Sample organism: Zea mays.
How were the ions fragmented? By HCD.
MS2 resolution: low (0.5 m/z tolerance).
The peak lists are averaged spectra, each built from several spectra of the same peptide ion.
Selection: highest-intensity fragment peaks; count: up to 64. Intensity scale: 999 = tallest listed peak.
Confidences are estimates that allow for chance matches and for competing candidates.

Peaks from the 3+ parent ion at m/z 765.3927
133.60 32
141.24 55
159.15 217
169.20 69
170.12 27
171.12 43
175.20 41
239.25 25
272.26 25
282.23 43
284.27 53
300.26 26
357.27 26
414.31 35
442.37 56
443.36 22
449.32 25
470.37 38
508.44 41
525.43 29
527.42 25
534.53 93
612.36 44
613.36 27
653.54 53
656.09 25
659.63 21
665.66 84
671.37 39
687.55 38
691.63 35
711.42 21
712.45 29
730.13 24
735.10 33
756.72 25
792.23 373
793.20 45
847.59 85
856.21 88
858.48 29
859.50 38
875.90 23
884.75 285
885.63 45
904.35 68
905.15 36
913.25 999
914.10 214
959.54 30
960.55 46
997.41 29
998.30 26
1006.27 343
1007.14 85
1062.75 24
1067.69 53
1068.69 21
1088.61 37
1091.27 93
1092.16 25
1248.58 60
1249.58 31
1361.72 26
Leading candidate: IGLWGGQGGSAQDITAEQPPRR, 99%
Backbone bonds with an ion: 14 of 21
Labelled peaks:
W immonium 159.15
b2 171.12
y1 175.20
b3 284.27
b4 470.37
y4-17 508.44
y4 525.43
b5 527.42
y9(2+) 534.53
y5 653.54
y11(2+) 656.09
y12(2+) 691.63
b7 712.45
y13(2+) 735.10
y15(2+) 792.23
y16(2+) 856.21
y17(2+) 884.75
y18(2+) 913.25
y19(2+) 1006.27
y20(2+) 1062.75
y9 1067.69
y9 13C 1068.69
y21(2+) 1091.27